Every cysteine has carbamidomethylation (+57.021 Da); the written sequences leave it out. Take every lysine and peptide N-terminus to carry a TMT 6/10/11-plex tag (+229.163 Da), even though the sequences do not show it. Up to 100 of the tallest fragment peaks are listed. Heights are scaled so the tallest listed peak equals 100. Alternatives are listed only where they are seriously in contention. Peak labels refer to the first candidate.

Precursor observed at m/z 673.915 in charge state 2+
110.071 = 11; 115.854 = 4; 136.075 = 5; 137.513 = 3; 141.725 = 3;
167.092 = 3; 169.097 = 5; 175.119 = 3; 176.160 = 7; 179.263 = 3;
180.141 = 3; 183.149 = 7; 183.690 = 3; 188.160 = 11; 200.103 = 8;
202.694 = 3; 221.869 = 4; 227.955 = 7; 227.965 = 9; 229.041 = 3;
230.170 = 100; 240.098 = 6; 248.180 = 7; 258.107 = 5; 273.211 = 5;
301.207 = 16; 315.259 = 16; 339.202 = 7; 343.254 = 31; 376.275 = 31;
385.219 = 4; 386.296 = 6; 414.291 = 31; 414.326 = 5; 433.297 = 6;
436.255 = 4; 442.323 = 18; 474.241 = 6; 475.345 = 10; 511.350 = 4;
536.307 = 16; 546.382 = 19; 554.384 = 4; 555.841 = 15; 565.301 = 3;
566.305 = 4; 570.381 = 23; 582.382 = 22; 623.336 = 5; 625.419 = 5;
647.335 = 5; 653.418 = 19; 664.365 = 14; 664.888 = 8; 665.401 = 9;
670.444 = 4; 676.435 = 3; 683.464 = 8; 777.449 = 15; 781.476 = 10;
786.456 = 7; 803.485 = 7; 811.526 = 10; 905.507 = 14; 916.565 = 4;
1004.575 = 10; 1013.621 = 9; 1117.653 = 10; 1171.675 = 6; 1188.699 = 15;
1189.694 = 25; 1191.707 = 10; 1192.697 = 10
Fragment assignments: 376.275 = y1; 536.307 = y2; 664.365 = y3; 777.449 = y4; 905.507 = y5; 1004.575 = y6; 343.254 = b1; 442.323 = b2; 570.381 = b3; 683.464 = b4; 811.526 = b5; 647.335 = y3-NH3; 315.259 = a1; 414.326 = a2; 665.401 = precursor-NH3++; 230.170 = intact tag
Ranked matches:
* LVQLQCK (0.99)
Elemental formula: C54[13C]8H109N13[15N]2O15S | Matched intensity: 42% | Backbone bonds with an ion: 6 of 6 | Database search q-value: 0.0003 | Observed mass: 1345.815 Da | Order not fixed by the main ion series: none

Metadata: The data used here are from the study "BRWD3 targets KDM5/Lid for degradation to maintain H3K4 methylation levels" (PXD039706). The analysed material came from Drosophila melanogaster. Sample details: material: embryos; time: 18-24 h after egg laying; extract: anti-HA immunoprecipitation; mixed conditions: BRWD3-HA IP and Oregon-R control IP, 3 replicates each. Digested with trypsin. Instrument used: Orbitrap Fusion. Fragmentation used: HCD.